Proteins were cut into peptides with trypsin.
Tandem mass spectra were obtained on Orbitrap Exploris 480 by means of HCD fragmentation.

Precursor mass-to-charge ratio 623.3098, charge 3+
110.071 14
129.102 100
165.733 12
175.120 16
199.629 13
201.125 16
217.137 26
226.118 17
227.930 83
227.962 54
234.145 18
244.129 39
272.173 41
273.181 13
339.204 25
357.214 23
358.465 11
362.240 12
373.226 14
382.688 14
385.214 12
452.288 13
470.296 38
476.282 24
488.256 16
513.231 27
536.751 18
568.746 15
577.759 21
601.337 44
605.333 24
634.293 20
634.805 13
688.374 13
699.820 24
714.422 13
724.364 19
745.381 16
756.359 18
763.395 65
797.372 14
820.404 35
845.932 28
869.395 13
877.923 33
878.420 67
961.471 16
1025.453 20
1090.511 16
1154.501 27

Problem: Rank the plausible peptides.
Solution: IDKLMIEM(+15.99)DGTENKSK 99%

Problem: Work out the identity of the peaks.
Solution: [(129.102, "y1-H2O+"), (878.420, "y8+"), (763.395, "y7+"), (601.337, "b5+"), (244.129, "internal-DK"), (470.296, "b4+"), (820.404, "y14++"), (877.923, "y15++"), (513.231, "y9++"), (1154.501, "y10+"), (339.204, "b3-H2O+"), (699.820, "y12++"), (476.282, "y4+"), (605.333, "y5+"), (357.214, "b3+"), (577.759, "y10++"), (634.293, "y11++"), (1025.453, "y9+"), (724.364, "y13-CH4SO++"), (756.359, "y13++"), (234.145, "y2+"), (488.256, "internal-DKLM"), (745.381, "y7-H2O+"), (201.125, "a2+"), (568.746, "y10-H2O++"), (373.226, "internal-KLM"), (714.422, "b6+"), (452.288, "b4-H2O+"), (869.395, "y15-NH3++"), (362.240, "y3+")]

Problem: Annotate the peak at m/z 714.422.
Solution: The peak at m/z 714.422 is the ion b6+, which here means the first 6 residues (IDKLMI), charge 1+.

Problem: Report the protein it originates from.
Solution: Alpha-enolase (Eno1, P17182, Mus musculus), residues 90 to 105 (not unique: other genes encoding it, 2).

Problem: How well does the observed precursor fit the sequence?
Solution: With a calculated m/z of 623.3095, the error comes to +0.5 ppm.